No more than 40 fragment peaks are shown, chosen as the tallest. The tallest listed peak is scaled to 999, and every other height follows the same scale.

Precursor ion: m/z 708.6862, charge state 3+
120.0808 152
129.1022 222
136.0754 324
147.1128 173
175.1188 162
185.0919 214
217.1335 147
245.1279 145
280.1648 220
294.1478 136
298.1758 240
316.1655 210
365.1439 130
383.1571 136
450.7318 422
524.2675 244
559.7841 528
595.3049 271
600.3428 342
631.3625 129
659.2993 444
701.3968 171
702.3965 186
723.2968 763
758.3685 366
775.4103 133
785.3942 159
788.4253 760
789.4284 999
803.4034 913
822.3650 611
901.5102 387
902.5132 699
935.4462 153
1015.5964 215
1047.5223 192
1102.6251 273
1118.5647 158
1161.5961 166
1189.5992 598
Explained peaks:
y1+: 147.1128
y2+: 294.1478
y6+: 723.2968
y7+: 822.3650
y8+: 935.4462
b7+: 803.4034
b8++: 450.7318
b9+: 1047.5223
b9++: 524.2675
b10+: 1118.5647
b10++: 559.7841
b11+: 1189.5992
b11++: 595.3049
y1-H2O+: 129.1022
y6-CH4SO+: 659.2993
y7-CH4SO+: 758.3685
b7-H2O+: 785.3942
a7+: 775.4103
a11+: 1161.5961
int. PF-CO: 217.1335
int. PF: 245.1279
int. PFA: 316.1655
immonium F: 120.0808
immonium Y: 136.0754
What it could be:
- ESARPVYPFAAIVGQDEM[Oxidation]K, 0.99
PTMs: oxidation on M18
Formula: C94H146N24O30S
Calculated monoisotopic mass: 2123.0357 Da
Error: +0.5 ppm
Order taken from the database: E1-Y7, G14-E17

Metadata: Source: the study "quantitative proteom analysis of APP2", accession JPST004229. The origin of the sample is Arabidopsis thaliana. The study examines how Rubisco large subunit (RbcL) in Arabidopsis is processed at its N-terminus by chloroplast aminopeptidases (MetAP1C, AMPP2) and the acetyltransferase GNAT7. It asks how disrupting this pathway affects Rubisco assembly, stimulation and stability. This dataset is a quantitative proteome analysis related to AMPP2. Cleaved with trypsin. Fragmentation: HCD; instrument: Orbitrap Exploris 480.